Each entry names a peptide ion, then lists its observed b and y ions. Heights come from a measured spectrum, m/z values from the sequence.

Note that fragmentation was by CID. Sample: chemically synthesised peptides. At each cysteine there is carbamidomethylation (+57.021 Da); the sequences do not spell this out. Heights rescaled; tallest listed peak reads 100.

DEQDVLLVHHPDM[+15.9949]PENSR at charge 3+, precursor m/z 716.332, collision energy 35
mz[245.077]=6 (b2)
mz[373.135]=4 (b3)
mz[375.166]=1 (y6++)
mz[376.194]=3 (y3)
mz[481.206]=17 (y8++)
mz[488.162]=18 (b4)
mz[549.735]=18 (y9++)
mz[587.231]=13 (b5)
mz[593.796]=3 (b10++)
mz[602.289]=9 (y5)
mz[618.265]=32 (y10++)
mz[667.799]=40 (y11++)
mz[699.836]=11 (b12++)
mz[700.315]=17 (b6)
mz[724.341]=10 (y12++)
mz[749.325]=32 (y6)
mz[773.354]=3 (b13++)
mz[780.883]=100 (y13++)
mz[813.399]=8 (b7)
mz[821.880]=2 (b14++)
mz[830.417]=41 (y14++)
mz[864.352]=3 (y7)
mz[886.401]=2 (b15++)
mz[887.931]=57 (y15++)
mz[912.467]=5 (b8)
mz[943.423]=17 (b16++)
mz[951.960]=25 (y16++)
mz[961.404]=28 (y8)
mz[1049.526]=4 (b9)
mz[1098.463]=5 (y9)
mz[1186.585]=7 (b10)
mz[1235.522]=1 (y10)

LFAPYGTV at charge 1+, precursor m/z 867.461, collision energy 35
mz[261.160]=2 (b2)
mz[332.197]=1 (b3)
mz[536.271]=100 (y5)
mz[592.313]=6 (b5)
mz[607.309]=35 (y6)
mz[649.334]=10 (b6)
mz[750.382]=19 (b7)

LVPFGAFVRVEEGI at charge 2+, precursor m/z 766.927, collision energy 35
mz[318.166]=1 (y3)
mz[546.277]=2 (y5)
mz[585.340]=2 (b6)
mz[660.851]=100 (y12++)
mz[672.869]=8 (b12++)
mz[701.380]=6 (b13++)
mz[702.378]=8 (y6)
mz[710.385]=2 (y13++)
mz[732.408]=3 (b7)
mz[801.446]=4 (y7)
mz[831.476]=3 (b8)
mz[948.515]=4 (y8)
mz[987.577]=2 (b9)
mz[1019.552]=3 (y9)
mz[1076.573]=4 (y10)
mz[1086.646]=3 (b10)
mz[1215.688]=4 (b11)
mz[1320.695]=7 (y12)

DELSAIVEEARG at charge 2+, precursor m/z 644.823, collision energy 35
mz[232.140]=10 (y2)
mz[245.077]=4 (b2)
mz[303.178]=5 (y3)
mz[330.669]=2 (y6++)
mz[358.161]=6 (b3)
mz[387.211]=3 (y7++)
mz[432.220]=14 (y4)
mz[445.193]=7 (b4)
mz[466.246]=1 (y9++)
mz[516.230]=18 (b5)
mz[522.788]=5 (y10++)
mz[561.263]=23 (y5)
mz[587.309]=59 (y11++)
mz[607.307]=100 (b11++)
mz[629.314]=27 (b6)
mz[660.331]=28 (y6)
mz[728.383]=15 (b7)
mz[773.415]=19 (y7)
mz[844.452]=7 (y8)
mz[857.425]=10 (b8)
mz[931.484]=15 (y9)
mz[986.468]=4 (b9)
mz[1044.568]=6 (y10)
mz[1057.505]=14 (b10)
mz[1173.611]=8 (y11)

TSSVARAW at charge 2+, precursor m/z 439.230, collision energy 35
mz[189.087]=43 (b2)
mz[205.097]=25 (y1)
mz[276.119]=10 (b3)
mz[337.185]=4 (b7++)
mz[345.190]=19 (y6++)
mz[375.187]=13 (b4)
mz[388.706]=3 (y7++)
mz[432.235]=28 (y3)
mz[446.225]=3 (b5)
mz[503.272]=69 (y4)
mz[602.326]=34 (b6)
mz[673.363]=26 (b7)
mz[689.373]=100 (y6)
mz[776.405]=3 (y7)

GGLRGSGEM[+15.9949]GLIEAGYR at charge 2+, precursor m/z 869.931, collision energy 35
mz[384.235]=7 (b4)
mz[395.204]=3 (y3)
mz[441.257]=3 (b5)
mz[459.709]=3 (b10++)
mz[466.241]=83 (y4)
mz[528.289]=3 (b6)
mz[577.779]=7 (y10++)
mz[595.283]=13 (y5)
mz[672.832]=3 (b14++)
mz[701.343]=3 (b15++)
mz[708.367]=13 (y6)
mz[714.353]=53 (b8)
mz[756.367]=7 (y14++)
mz[782.875]=7 (b16++)
mz[812.909]=10 (y15++)
mz[821.452]=10 (y7)
mz[841.420]=13 (y16++)
mz[861.388]=100 (b9)
mz[878.473]=13 (y8)
mz[918.410]=3 (b10)
mz[1025.508]=27 (y9)
mz[1031.494]=13 (b11)
mz[1144.578]=13 (b12)
mz[1211.573]=7 (y11)
mz[1273.620]=73 (b13)
mz[1344.658]=7 (b14)
mz[1355.626]=20 (y13)
mz[1401.679]=3 (b15)
mz[1564.742]=13 (b16)

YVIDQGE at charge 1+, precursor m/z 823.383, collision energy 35
mz[263.139]=9 (b2)
mz[333.140]=13 (y3)
mz[376.223]=10 (b3)
mz[448.167]=42 (y4)
mz[491.250]=25 (b4)
mz[561.251]=66 (y5)
mz[619.309]=100 (b5)
mz[660.320]=9 (y6)
mz[676.330]=42 (b6)

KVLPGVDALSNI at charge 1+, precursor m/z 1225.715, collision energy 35
mz[438.307]=2 (b4)
mz[594.397]=10 (b6)
mz[709.424]=29 (b7)
mz[780.461]=13 (b8)
mz[885.468]=100 (y9)
mz[893.545]=37 (b9)
mz[980.578]=21 (b10)
mz[998.552]=41 (y10)
mz[1094.620]=30 (b11)
mz[1097.620]=7 (y11)

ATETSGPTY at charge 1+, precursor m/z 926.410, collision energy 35
mz[283.129]=5 (y2)
mz[380.182]=100 (y3)
mz[403.182]=5 (b4)
mz[437.203]=93 (y4)
mz[490.214]=6 (b5)
mz[524.235]=80 (y5)
mz[547.236]=29 (b6)
mz[625.283]=99 (y6)
mz[644.289]=7 (b7)
mz[745.336]=85 (b8)
mz[754.325]=37 (y7)
mz[855.373]=4 (y8)

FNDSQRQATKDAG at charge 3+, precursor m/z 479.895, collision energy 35
mz[262.119]=19 (b2)
mz[374.672]=4 (b6++)
mz[377.146]=7 (b3)
mz[390.198]=2 (y4)
mz[423.725]=15 (y8++)
mz[438.702]=3 (b7++)
mz[464.178]=1 (b4)
mz[487.754]=5 (y9++)
mz[491.246]=13 (y5)
mz[531.270]=26 (y10++)
mz[562.283]=9 (y6)
mz[588.784]=100 (y11++)
mz[645.805]=42 (y12++)
mz[646.305]=41 (b11++)
mz[681.823]=5 (b12++)
mz[690.342]=2 (y7)

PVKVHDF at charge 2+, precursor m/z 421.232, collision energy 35
mz[166.086]=14 (y1)
mz[197.128]=23 (b2)
mz[281.113]=30 (y2)
mz[323.171]=2 (y5++)
mz[325.223]=8 (b3)
mz[338.692]=100 (b6++)
mz[372.706]=16 (y6++)
mz[517.241]=17 (y4)
mz[561.351]=27 (b5)
mz[645.336]=81 (y5)
mz[676.378]=10 (b6)
mz[744.404]=16 (y6)

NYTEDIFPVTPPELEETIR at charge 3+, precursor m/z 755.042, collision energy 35
mz[278.114]=2 (b2)
mz[445.235]=3 (y7++)
mz[493.761]=4 (y8++)
mz[508.204]=1 (b4)
mz[518.293]=2 (y4)
mz[542.288]=100 (y9++)
mz[592.812]=33 (y10++)
mz[623.231]=4 (b5)
mz[642.346]=4 (y11++)
mz[647.336]=4 (y5)
mz[690.872]=81 (y12++)
mz[736.315]=20 (b6)
mz[764.406]=14 (y13++)
mz[878.462]=3 (y15++)
mz[883.383]=29 (b7)
mz[889.463]=1 (y7)
mz[942.983]=4 (y16++)
mz[980.436]=2 (b8)
mz[986.515]=4 (y8)
mz[993.507]=6 (y17++)
mz[1079.504]=12 (b9)
mz[1083.568]=20 (y9)
mz[1180.552]=18 (b10)
mz[1184.616]=5 (y10)